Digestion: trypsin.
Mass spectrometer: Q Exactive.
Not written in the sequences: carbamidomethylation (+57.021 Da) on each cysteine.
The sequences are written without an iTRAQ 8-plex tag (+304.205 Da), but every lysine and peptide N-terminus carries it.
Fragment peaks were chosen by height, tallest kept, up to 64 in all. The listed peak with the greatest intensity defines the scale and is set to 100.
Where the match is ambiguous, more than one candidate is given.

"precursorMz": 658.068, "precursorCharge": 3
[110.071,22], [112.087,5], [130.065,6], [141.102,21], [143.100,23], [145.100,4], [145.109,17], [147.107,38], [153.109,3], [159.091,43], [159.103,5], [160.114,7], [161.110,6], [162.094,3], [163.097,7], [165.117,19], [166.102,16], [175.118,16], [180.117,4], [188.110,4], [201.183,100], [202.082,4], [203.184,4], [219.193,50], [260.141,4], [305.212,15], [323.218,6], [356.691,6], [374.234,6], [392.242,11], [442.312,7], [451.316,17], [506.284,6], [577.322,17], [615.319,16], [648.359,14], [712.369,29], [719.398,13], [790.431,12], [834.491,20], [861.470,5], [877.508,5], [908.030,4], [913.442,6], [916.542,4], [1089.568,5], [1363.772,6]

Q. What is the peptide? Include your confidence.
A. SNAAAAALDKK, 99%

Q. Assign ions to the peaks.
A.
y1 +K	451.316
y2++ +K	442.312
b1 +S	392.242
b2 +N	506.284
b3 +A	577.322
b4 +A	648.359
b5 +A	719.398
b6 +A	790.431
b7 +A	861.470
b9 +LD	1089.568
tag ion	305.212

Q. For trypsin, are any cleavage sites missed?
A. Count: 1. Location: after K10.

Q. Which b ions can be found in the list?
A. b1, b2, b3, b4, b5, b6, b7 and b9.

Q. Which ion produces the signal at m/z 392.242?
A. Assignment for m/z 392.242: b1, i.e. the first residue (S), charge 1+.

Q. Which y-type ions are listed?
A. y1 and y2.